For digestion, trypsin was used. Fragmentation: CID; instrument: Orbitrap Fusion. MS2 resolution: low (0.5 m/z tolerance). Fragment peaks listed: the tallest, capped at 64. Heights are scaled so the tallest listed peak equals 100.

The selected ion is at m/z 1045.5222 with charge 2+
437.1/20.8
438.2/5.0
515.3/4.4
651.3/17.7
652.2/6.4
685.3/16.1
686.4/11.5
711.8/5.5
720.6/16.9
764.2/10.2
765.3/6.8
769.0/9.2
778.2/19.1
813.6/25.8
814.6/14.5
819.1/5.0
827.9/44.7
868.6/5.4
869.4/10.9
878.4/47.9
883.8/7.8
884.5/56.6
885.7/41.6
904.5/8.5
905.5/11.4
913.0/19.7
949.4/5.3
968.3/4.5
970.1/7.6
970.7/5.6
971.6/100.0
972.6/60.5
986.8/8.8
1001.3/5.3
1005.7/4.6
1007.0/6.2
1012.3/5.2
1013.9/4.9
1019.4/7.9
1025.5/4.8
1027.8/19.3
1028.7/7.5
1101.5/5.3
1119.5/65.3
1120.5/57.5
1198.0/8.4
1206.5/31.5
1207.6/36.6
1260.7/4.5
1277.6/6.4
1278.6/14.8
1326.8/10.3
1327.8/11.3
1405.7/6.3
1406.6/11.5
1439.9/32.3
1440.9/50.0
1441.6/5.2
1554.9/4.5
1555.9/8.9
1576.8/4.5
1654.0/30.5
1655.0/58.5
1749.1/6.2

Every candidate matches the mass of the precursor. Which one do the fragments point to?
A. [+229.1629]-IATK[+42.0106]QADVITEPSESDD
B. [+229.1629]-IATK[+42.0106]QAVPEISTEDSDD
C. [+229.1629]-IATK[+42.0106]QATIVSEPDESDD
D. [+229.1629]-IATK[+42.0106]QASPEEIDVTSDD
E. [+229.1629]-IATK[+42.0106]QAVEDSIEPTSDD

[+229.1629]-IATK[+42.0106]QASPEEIDVTSDD (D). Matched b and y ions stand at 10 for A, 8 for B, 9 for C, 21 for D and 11 for E.

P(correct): 99%
Fragment ions:
- y4, 437.1
- y4 13C, 438.2
- b3, 515.3
- y6, 651.3
- y6 13C, 652.2
- b4, 685.3
- b11(2+), 720.6
- y7, 764.2
- b12(2+), 778.2
- b5, 813.6
- b5 13C, 814.6
- b13(2+), 827.9
- b6, 884.5
- b7, 971.6
- b7 13C, 972.6
- y10-H2O, 1101.5
- y10, 1119.5
- y10 13C, 1120.5
- y11, 1206.5
- y12, 1277.6
- b10, 1326.8
- y13, 1405.7
- b11, 1439.9
- b12, 1554.9
- b13, 1654.0